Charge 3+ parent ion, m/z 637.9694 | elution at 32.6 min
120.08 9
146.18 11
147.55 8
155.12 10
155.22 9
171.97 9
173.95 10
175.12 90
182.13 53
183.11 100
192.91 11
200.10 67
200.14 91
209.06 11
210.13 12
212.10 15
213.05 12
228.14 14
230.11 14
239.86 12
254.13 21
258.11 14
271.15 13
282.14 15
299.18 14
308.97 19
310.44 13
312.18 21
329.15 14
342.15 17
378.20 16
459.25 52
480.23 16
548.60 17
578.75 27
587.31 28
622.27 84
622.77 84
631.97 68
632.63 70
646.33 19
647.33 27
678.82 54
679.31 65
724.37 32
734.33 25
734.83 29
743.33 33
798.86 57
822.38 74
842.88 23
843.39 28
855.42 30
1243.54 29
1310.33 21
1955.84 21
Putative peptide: QVAQELSGEDMHQFHR, 99%
Mods: none
Molecular formula: C80H122N26O27S
Matched intensity: 64%
Protein: Translin-associated protein X (TSNAX, Q99598)
Position in protein: 103-118
Species: Homo sapiens
Residues the ladder does not order: Q1-V2, G8-D10
Peak assignments:
120.08 9 immonium F
146.18 11 n/a
147.55 8 n/a
155.12 10 n/a
155.22 9 n/a
171.97 9 n/a
173.95 10 n/a
175.12 90 y1
182.13 53 n/a
183.11 100 n/a
192.91 11 n/a
200.10 67 internal-AQ
200.14 91 a2
209.06 11 n/a
210.13 12 b2-H2O
212.10 15 n/a
213.05 12 n/a
228.14 14 b2
230.11 14 internal-QE-CO
239.86 12 n/a
254.13 21 n/a
258.11 14 internal-QE
271.15 13 n/a
282.14 15 b3-NH3
299.18 14 b3
308.97 19 n/a
310.44 13 n/a
312.18 21 y2
329.15 14 internal-AQE
342.15 17 n/a
378.20 16 n/a
459.25 52 y3
480.23 16 n/a
548.60 17 n/a
578.75 27 y9^2
587.31 28 y4
622.27 84 y10^2
622.77 84 y10^2 isotope
631.97 68 precursor-H2O^3
632.63 70 n/a
646.33 19 n/a
647.33 27 n/a
678.82 54 y11^2
679.31 65 y11^2 isotope
724.37 32 y5
734.33 25 y12-H2O^2
734.83 29 y12-NH3^2
743.33 33 y12^2
798.86 57 y13-NH3^2
822.38 74 n/a
842.88 23 y14^2
843.39 28 y14^2 isotope
855.42 30 y6
1243.54 29 y10
1310.33 21 n/a
1955.84 21 n/a

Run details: The analysed material came from Homo sapiens. Tandem mass spectra were obtained by HCD.